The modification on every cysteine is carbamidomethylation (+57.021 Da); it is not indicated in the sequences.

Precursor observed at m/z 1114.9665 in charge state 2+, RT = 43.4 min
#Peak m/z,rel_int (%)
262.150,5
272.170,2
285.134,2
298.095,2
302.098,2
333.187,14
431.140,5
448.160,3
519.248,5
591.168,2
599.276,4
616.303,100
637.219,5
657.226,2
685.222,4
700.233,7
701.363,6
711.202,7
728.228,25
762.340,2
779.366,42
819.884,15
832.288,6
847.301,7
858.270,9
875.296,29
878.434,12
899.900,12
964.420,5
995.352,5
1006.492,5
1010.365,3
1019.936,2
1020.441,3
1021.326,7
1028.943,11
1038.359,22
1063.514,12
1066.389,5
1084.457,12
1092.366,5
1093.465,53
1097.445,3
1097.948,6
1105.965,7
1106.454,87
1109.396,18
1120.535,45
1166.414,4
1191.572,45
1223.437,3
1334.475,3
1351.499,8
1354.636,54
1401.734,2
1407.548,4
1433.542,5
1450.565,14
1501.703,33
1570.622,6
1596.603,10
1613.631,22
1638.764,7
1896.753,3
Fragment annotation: 262.150: y(2) +SR | 333.187: y(3) +A | 519.248: y(5) +GE | 616.303: y(6) +P | 779.366: y(7) +Y | 878.434: y(8) +V | 1006.492: y(9) +Q | 1063.514: y(10) +G | 1120.535: y(11) +G | 1191.572: y(12) +A | 1354.636: y(13) +Y | 1501.703: y(14) +F | 1638.764: y(15) +H | 819.884: y(15)²⁺ | 899.900: y(16)²⁺ +C | 964.420: y(17)²⁺ +E | 1028.943: y(18)²⁺ +E | 302.098: b(2) +[Carbamyl]-EE | 431.140: b(3) +E | 591.168: b(4) +C | 728.228: b(5) +H | 875.296: b(6) +F | 1038.359: b(7) +Y | 1109.396: b(8) +A | 1166.414: b(9) +G | 1223.437: b(10) +G | 1351.499: b(11) +Q | 1450.565: b(12) +V | 1613.631: b(13) +Y | 1896.753: b(16) +PGE | 599.276: y(6)-NH3 | 762.340: y(7)-NH3 | 1019.936: y(18)-H2O²⁺ | 1334.475: b(11)-NH3 | 1433.542: b(12)-NH3 | 1596.603: b(13)-NH3 | 700.233: a(5) | 847.301: a(6) | 1010.365: a(7) | 1105.965: parent-H2O²⁺ | 1106.454: parent-NH3²⁺ | 285.134: internal HF | 298.095: internal CH | 1020.441: y(18)-H2O²⁺ iso1
Suggested sequence: [Carbamyl]-EEECHFYAGGQVYPGEASR, 0.99
Modified residues: carbamylation on the N-terminus
Theoretical neutral mass: 2227.9229 Da
Mass error: -2.0 ppm
Explained intensity: 83%
Protein's organism: Homo sapiens
Neutral mass: 2227.918 Da
Order taken from the database: G15-E16, S18-R19

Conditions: Biological source: Homo sapiens. Proteins were cut into peptides with trypsin. The experiment used HCD for fragmentation.